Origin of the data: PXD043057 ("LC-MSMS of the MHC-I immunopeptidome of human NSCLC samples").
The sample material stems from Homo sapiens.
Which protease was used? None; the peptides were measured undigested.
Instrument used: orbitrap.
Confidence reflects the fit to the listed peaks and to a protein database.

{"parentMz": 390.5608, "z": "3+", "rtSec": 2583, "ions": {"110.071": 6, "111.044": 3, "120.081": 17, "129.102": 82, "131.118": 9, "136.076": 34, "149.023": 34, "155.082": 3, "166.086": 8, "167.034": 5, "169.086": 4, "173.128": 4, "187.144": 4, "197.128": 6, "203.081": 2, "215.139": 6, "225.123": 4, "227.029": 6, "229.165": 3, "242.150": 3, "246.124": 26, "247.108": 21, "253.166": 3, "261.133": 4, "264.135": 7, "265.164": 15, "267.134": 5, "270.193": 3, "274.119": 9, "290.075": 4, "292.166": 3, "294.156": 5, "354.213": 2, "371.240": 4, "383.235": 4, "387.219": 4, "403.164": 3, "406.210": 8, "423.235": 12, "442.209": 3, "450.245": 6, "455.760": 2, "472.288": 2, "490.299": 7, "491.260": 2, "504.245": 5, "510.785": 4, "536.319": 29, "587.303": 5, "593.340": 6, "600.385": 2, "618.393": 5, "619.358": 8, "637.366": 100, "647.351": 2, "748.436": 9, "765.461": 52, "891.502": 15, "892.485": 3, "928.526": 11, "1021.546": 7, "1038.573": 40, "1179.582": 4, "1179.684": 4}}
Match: IQYKTLRTF
Certainty: secure, 99%
Alternative assignments: none in contention
Mods: none | Elemental formula: C55H88N14O14 | Explained intensity: 52% | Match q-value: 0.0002 | From protein: Nucleoporin Nup37 (NUP37, Q8NFH4) | Location: 61-69 | Organism: Homo sapiens | Measured neutral mass: 1168.661 Da
Labelled peaks: 120.081 -> F immonium | 136.076 -> Y immonium | 166.086 -> y1 | 187.144 -> int TL-CO | 197.128 -> int TL-H2O | 215.139 -> int TL | 225.123 -> b2-NH3 | 242.150 -> b2 | 267.134 -> y2 | 270.193 -> int LR | 292.166 -> int YK | 371.240 -> int TLR | 383.235 -> y6^2 | 406.210 -> y3-NH3 | 423.235 -> y3 | 455.760 -> y7-H2O^2 | 472.288 -> int TLRT | 536.319 -> y4 | 619.358 -> y5-H2O | 637.366 -> y5 | 748.436 -> y6-NH3 | 765.461 -> y6 | 928.526 -> y7 | 1038.573 -> y8-H2O